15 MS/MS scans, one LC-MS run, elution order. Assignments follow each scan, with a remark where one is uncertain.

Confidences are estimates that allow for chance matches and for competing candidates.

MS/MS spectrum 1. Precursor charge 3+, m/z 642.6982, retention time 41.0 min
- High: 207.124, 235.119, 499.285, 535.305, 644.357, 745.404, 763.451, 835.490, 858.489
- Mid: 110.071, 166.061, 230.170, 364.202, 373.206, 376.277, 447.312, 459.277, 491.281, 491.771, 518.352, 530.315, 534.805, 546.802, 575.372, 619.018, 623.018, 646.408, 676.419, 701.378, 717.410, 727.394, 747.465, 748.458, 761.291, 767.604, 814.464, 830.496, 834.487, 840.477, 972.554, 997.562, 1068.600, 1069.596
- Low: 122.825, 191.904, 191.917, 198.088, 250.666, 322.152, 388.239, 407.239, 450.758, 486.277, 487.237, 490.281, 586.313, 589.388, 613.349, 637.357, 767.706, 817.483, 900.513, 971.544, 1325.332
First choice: (+229.16)-SAAANTIPHSTGAAK(+229.16)A
Confidence: 0.99
Lower-ranked matches: -
Theoretical neutral mass: 1925.0736 Da
Precursor mass error: -0.4 ppm
Share of listed intensity explained: 56%
Backbone bonds with an ion: 12 of 15
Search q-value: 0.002
Peaks accounted for: 110.071: immonium H, 207.124: int PH-CO, 230.170: cleaved tag, 235.119: int PH, 322.152: int PHS, 388.239: b2, 447.312: y2, 459.277: b3, 486.277: y8++, 518.352: y3, 530.315: b4, 534.805: y9++, 546.802: b9++, 589.388: y4, 644.357: b5, 646.408: y5, 717.410: a6, 727.394: b6-H2O, 745.404: b6, 830.496: a7, 834.487: y7, 840.477: b7-H2O, 858.489: b7, 971.544: y8, 1068.600: y9, 1069.596: y9 13C

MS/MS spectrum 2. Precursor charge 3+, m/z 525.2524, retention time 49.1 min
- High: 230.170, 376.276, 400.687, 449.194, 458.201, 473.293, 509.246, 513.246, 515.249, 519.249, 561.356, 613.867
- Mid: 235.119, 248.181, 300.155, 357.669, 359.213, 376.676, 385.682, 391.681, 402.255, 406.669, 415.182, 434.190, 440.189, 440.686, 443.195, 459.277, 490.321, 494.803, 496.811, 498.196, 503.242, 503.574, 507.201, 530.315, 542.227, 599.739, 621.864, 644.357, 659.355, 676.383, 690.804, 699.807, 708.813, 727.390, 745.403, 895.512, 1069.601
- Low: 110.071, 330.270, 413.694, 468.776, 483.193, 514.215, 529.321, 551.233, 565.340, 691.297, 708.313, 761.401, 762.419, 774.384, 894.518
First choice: (+229.16)-EGLSEDDANK(+229.16) plus a calcium ion in place of two protons (+37.947 Da), site not determined
Confidence: 0.90
Lower-ranked matches: -
Peaks accounted for: 230.170: cleaved tag, 357.669: y4++, 359.213: b1, 376.276: y1, 406.669: y5-NH3++, 415.182: y5++, 473.293: y2-NH3, 490.321: y2, 514.215: y7-H2O++, 519.249: precursor-H2O+++, 529.321: b3, 561.356: y3, 727.390: b5-H2O

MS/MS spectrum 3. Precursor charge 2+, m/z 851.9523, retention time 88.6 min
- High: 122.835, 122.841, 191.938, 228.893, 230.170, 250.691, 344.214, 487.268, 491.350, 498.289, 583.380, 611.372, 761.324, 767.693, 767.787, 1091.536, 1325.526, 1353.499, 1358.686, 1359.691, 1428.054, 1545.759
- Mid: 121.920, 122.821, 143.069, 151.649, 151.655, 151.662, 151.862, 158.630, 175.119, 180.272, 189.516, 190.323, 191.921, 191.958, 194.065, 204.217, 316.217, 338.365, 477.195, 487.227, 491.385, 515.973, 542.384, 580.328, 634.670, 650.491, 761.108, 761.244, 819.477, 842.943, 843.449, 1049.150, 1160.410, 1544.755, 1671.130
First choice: (+229.16)-NPGIPYSNPMVQR as its M+1 isotope
Confidence: 0.65
Lower-ranked matches: something unlisted 0.35
Peaks accounted for: 175.119: y1, 230.170: cleaved tag, 316.217: a1, 344.214: b1, 498.289: b3, 583.380: a4, 611.372: b4, 842.943: precursor-NH3++, 843.449: precursor-NH3++ 13C, 1091.536: y9, 1358.686: y12, 1359.691: y12 13C

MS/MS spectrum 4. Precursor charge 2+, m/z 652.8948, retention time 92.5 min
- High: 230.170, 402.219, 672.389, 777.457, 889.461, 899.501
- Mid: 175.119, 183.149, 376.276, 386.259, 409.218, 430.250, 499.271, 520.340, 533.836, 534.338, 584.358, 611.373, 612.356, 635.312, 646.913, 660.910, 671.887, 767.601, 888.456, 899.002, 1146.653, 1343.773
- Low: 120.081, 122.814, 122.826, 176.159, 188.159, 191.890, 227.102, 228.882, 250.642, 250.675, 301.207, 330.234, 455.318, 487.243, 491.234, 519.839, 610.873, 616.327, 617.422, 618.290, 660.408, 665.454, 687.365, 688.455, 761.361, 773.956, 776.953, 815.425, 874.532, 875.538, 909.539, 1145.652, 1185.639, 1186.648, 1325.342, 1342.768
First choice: (+229.16)-AEWAQLK(+229.16) as its M+1 isotope
Confidence: 0.75
Lower-ranked matches: something unlisted 0.25
Peaks accounted for: 230.170: cleaved tag, 301.207: b1, 376.276: y1, 430.250: b2, 616.327: b3, 617.422: y3, 687.365: b4, 688.455: y4, 815.425: b5, 874.532: y5, 875.538: y5 13C

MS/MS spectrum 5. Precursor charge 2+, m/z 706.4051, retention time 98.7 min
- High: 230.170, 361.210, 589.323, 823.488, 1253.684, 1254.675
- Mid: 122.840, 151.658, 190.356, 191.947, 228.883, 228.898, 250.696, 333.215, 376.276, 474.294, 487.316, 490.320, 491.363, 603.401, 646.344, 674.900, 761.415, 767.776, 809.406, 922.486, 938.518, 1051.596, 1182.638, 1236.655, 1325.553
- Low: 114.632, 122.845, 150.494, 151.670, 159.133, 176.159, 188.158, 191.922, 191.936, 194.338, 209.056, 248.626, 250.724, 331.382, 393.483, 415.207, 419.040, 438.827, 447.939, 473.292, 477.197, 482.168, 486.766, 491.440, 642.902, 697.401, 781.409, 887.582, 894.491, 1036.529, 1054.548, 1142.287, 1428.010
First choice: (+229.16)-MIDGYINK(+229.16)
Confidence: 0.99
Lower-ranked matches: -
Theoretical neutral mass: 1410.7947 Da
Precursor mass error: +0.7 ppm
Share of listed intensity explained: 46%
Backbone bonds with an ion: 7 of 7
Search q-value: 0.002
Peaks accounted for: 230.170: cleaved tag, 333.215: a1, 361.210: b1, 376.276: y1, 473.292: y2-NH3, 474.294: b2, 490.320: y2, 589.323: b3, 603.401: y3, 646.344: b4, 697.401: precursor-H2O++, 781.409: a5, 809.406: b5, 823.488: y5, 894.491: a6, 922.486: b6, 938.518: y6, 1036.529: b7, 1051.596: y7

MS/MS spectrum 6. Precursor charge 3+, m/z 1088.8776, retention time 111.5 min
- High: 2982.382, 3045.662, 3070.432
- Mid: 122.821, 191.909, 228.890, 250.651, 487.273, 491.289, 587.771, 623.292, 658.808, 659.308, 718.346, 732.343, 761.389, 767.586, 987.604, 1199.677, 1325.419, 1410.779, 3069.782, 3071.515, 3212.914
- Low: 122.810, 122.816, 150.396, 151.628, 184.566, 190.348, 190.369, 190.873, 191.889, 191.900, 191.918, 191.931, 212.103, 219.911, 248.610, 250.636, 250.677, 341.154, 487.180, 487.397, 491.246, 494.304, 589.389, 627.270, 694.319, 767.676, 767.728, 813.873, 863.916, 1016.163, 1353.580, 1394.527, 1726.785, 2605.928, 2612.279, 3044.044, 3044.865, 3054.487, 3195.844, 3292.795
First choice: (+229.16)-YGEN(+0.98)SHQQAAFYVEPNPDPTSLAAAK(+229.16)
Confidence: 0.85
Lower-ranked matches: something unlisted 0.15
Theoretical neutral mass: 3263.6141 Da
Precursor mass error: -0.9 ppm
Share of listed intensity explained: 21%
Backbone bonds with an ion: 10 of 25
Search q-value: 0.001
Peaks accounted for: 494.304: y8++, 587.771: b8++, 589.389: y4, 623.292: b9++, 658.808: b10++, 659.308: b10++ 13C, 694.319: b4, 732.343: b11++, 813.873: b12++, 987.604: y8, 1199.677: y10, 1410.779: y12

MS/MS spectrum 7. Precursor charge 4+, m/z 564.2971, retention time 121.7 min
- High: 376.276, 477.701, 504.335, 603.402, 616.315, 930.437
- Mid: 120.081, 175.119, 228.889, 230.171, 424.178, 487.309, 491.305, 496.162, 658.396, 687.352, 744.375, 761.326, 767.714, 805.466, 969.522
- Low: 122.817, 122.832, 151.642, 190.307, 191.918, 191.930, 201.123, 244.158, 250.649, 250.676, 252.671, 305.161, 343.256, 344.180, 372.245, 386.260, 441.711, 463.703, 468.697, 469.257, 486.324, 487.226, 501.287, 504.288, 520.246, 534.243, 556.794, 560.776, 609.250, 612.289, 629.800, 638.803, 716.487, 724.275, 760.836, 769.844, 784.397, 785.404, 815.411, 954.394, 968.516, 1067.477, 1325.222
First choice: (+229.16)-AAEDAGADIVGAEDLVQK(+229.16), carrying an aluminium ion in place of three protons (+23.958 Da) at an undetermined site
Confidence: 0.90
Lower-ranked matches: -
Peaks accounted for: 230.171: cleaved tag, 244.158: y2-NH3++, 252.671: y2++, 372.245: b2, 376.276: y1, 486.324: y2-H2O, 487.309: y2-NH3, 501.287: b3, 504.335: y2, 603.402: y3, 616.315: b4, 687.352: b5, 716.487: y4, 744.375: b6, 815.411: b7, 954.394: b8, 1067.477: b9

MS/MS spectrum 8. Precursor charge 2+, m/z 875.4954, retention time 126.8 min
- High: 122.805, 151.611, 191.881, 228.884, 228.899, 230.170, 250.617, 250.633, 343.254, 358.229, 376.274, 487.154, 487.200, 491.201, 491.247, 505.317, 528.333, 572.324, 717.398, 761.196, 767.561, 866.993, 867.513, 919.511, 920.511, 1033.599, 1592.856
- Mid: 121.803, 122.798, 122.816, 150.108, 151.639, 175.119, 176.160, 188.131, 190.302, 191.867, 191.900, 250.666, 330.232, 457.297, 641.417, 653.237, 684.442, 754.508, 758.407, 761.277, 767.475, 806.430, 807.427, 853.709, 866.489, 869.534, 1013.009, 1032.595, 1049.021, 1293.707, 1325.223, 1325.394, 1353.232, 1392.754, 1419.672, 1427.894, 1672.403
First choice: (+229.16)-QVDFSLIPDEK(+229.16) as its M+1 isotope
Confidence: 0.99
Lower-ranked matches: -
Theoretical neutral mass: 1747.9762 Da
Share of listed intensity explained: 35%
Backbone bonds with an ion: 8 of 10
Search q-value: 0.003
Peaks accounted for: 230.170: cleaved tag, 330.232: a1, 358.229: b1, 376.274: y1, 457.297: b2, 505.317: y2, 572.324: b3, 717.398: y4, 806.430: b5, 807.427: b5 13C, 866.489: precursor-NH3++, 866.993: precursor-NH3++ 13C, 919.511: b6, 920.511: b6 13C, 1032.595: b7, 1033.599: b7 13C

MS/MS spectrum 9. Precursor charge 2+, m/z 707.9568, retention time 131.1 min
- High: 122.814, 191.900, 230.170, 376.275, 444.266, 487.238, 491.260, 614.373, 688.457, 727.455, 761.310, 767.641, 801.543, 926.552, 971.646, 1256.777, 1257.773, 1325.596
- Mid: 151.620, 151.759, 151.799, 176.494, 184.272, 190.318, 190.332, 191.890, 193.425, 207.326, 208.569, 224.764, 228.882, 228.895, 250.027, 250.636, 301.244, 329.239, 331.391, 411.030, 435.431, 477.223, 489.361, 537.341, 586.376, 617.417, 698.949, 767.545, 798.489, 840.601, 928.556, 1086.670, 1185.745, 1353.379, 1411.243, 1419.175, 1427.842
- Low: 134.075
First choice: (+229.16)-VDGIIAQLK(+229.16)
Confidence: 0.99
Lower-ranked matches: -
Theoretical neutral mass: 1413.8961 Da
Precursor mass error: +2.1 ppm
Share of listed intensity explained: 38%
Backbone bonds with an ion: 7 of 8
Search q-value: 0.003
Peaks accounted for: 230.170: cleaved tag, 301.244: a1, 329.239: b1, 376.275: y1, 444.266: b2, 489.361: y2, 586.376: a4, 614.373: b4, 617.417: y3, 688.457: y4, 698.949: precursor-H2O++, 727.455: b5, 798.489: b6, 801.543: y5, 926.552: b7, 971.646: y7, 1086.670: y8

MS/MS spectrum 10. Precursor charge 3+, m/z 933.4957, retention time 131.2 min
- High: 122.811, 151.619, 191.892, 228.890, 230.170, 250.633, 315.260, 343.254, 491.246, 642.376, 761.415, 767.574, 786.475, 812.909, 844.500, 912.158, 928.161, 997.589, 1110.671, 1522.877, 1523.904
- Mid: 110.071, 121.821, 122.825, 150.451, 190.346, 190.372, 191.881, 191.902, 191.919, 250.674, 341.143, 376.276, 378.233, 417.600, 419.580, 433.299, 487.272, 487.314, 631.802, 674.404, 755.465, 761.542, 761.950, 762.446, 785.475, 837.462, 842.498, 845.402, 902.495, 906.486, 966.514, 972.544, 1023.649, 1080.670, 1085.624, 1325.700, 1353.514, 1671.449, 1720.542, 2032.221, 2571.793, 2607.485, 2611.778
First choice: (+229.16)-GIQNILEIPLTDHEEESM(+15.99)QK(+229.16)
Confidence: 0.85
Lower-ranked matches: something unlisted 0.15
Theoretical neutral mass: 2797.4574 Da
Precursor mass error: +2.8 ppm
Share of listed intensity explained: 24%
Backbone bonds with an ion: 8 of 19
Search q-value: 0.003
Peaks accounted for: 110.071: immonium H, 230.170: cleaved tag, 376.276: y1, 487.314: y2-NH3, 631.802: y8++, 642.376: b4, 674.404: y4-CH4SO, 755.465: b5, 837.462: b13++, 912.158: precursor-CH4SO+++, 966.514: b15++, 997.589: b7, 1110.671: b8

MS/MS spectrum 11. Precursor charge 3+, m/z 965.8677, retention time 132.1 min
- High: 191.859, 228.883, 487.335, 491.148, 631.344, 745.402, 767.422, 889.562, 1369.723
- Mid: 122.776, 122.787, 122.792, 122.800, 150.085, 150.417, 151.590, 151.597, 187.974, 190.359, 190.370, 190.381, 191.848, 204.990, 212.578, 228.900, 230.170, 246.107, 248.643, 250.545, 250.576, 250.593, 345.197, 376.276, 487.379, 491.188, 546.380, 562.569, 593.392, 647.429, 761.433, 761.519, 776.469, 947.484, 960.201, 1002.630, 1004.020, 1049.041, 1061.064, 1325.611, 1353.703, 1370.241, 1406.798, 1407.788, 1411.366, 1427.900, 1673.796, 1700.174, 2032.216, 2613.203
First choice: (+229.16)-DAPK(+229.16)FEDLN(+0.98)TSSEILETGIK(+229.16)
Confidence: 0.90
Lower-ranked matches: -
Theoretical neutral mass: 2894.5733 Da
Precursor mass error: +2.7 ppm
Share of listed intensity explained: 33%
Backbone bonds with an ion: 9 of 19
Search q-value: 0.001
Peaks accounted for: 230.170: cleaved tag, 345.197: b1, 376.276: y1, 546.380: y3, 631.344: b7++, 647.429: y4, 745.402: b9++, 776.469: y5, 889.562: y6, 947.484: b13++, 960.201: precursor-NH3+++, 1002.630: y7, 1004.020: b14++, 1406.798: y11

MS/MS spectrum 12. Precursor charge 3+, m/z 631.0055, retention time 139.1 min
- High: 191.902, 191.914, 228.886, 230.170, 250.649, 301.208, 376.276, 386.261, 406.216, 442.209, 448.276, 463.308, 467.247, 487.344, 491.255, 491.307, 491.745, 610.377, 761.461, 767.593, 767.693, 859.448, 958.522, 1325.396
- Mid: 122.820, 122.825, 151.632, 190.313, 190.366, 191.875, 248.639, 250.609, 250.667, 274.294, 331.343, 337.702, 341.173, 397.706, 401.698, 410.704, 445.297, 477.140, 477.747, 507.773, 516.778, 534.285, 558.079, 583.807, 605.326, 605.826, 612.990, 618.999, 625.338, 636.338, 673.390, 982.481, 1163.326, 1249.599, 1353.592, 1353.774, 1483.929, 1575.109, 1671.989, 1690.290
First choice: (+229.16)-AFPQADVLADFSK(+229.16) and an aluminium ion in place of three protons (+23.958 Da), position not fixed by the fragments
Confidence: 0.90
Lower-ranked matches: -
Peaks accounted for: 230.170: cleaved tag, 301.208: b1, 376.276: y1, 401.698: y5-H2O++, 410.704: y5++, 445.297: y2-H2O, 448.276: b2, 463.308: y2, 467.247: y6++, 507.773: y7-H2O++, 516.778: y7++, 610.377: y3, 673.390: b4, 859.448: b6, 958.522: b7

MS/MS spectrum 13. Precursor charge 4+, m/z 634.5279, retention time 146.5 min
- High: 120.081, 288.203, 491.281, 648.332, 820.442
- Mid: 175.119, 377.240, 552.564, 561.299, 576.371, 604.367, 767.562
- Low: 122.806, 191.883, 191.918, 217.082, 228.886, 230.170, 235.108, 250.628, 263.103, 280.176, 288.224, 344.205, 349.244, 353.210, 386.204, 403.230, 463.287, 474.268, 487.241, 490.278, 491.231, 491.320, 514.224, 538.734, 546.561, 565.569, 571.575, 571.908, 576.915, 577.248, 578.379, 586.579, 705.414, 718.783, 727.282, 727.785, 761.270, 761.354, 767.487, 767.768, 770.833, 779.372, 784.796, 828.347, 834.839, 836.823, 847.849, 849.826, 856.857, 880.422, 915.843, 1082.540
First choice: (+229.16)-FNITDFDFASDDTMSSADLR, carrying a calcium ion in place of two protons (+37.947 Da) at an undetermined site
Confidence: 0.90
Lower-ranked matches: -
Peaks accounted for: 120.081: immonium F, 175.119: y1, 217.082: int TD, 230.170: cleaved tag, 235.108: int DF-CO, 263.103: int DF, 288.203: y2, 349.244: a1, 377.240: b1, 386.204: y3-NH3, 403.230: y3, 463.287: a2, 474.268: y4, 491.281: b2, 561.299: y5, 576.371: a3, 604.367: b3, 648.332: y6, 705.414: b4, 727.282: y13++, 727.785: y13++ 13C, 779.372: y7, 784.796: y14++, 820.442: b5, 880.422: y8, 915.843: y16++, 1082.540: b7

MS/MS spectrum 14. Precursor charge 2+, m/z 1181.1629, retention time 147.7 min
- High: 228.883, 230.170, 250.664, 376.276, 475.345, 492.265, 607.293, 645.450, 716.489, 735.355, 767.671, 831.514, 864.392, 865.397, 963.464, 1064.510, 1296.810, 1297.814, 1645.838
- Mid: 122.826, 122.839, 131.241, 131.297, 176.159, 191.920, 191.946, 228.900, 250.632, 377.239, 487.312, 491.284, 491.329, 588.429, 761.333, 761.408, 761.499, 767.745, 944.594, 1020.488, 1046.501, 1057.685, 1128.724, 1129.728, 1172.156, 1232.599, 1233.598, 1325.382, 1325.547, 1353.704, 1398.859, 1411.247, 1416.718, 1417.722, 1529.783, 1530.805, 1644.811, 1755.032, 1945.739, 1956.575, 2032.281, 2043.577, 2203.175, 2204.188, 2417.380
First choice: (+229.16)-FDDGAEVTPAALIDAGIVK(+229.16) as its M+1 isotope
Confidence: 0.99
Lower-ranked matches: -
Theoretical neutral mass: 2359.3041 Da
Share of listed intensity explained: 61%
Backbone bonds with an ion: 16 of 18
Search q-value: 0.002
Peaks accounted for: 230.170: cleaved tag, 376.276: y1, 377.239: b1, 475.345: y2, 492.265: b2, 588.429: y3, 607.293: b3, 645.450: y4, 716.489: y5, 735.355: b5, 831.514: y6, 864.392: b6, 865.397: b6 13C, 944.594: y7, 963.464: b7, 1046.501: b8-H2O, 1057.685: y8, 1064.510: b8, 1128.724: y9, 1129.728: y9 13C, 1172.156: precursor-NH3++, 1232.599: b10, 1233.598: b10 13C, 1296.810: y11, 1297.814: y11 13C, 1416.718: b12, 1417.722: b12 13C

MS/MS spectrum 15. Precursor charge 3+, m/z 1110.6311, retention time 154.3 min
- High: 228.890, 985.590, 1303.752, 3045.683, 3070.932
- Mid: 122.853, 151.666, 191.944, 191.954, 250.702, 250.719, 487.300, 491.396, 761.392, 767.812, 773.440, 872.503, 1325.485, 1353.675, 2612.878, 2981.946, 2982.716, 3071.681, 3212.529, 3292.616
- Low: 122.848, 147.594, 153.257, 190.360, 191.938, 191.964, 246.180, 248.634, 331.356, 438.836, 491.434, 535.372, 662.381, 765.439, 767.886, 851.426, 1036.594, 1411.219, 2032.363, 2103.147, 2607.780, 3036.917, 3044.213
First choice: (+229.16)-GTANTVVLPSTAIDSLGSLPAVGTLFNQK(+229.16)
Confidence: 0.60
Lower-ranked matches: something unlisted 0.40
Peaks accounted for: 487.300: y2-NH3, 765.439: y4, 773.440: b6, 872.503: b7, 985.590: b8, 1036.594: y7, 1303.752: y10

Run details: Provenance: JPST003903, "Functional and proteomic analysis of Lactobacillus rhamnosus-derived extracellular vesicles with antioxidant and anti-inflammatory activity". The sample was prepared from Lacticaseibacillus rhamnosus. Vesicles lysed in 8 M urea, reduced with DTT, alkylated with iodoacetamide, trypsin digested, C18 desalted, TMT 6-plex labelled and pooled; nano-LC on PepMap C18 50 cm, 180 min gradient, Orbitrap Exploris 480. Conditions of this sample: strain: BS-Pro-8 (KCTC 15876BP); material: bacterial vesicles (extracellular vesicles and cell-derived vesicles, pooled); method: TMT 6-plex, nano-LC C18, Orbitrap Exploris 480; tmt channels: extracellular vesicles and cell-derived vesicles. Proteins were cut into peptides with trypsin. Fragmentation type: HCD.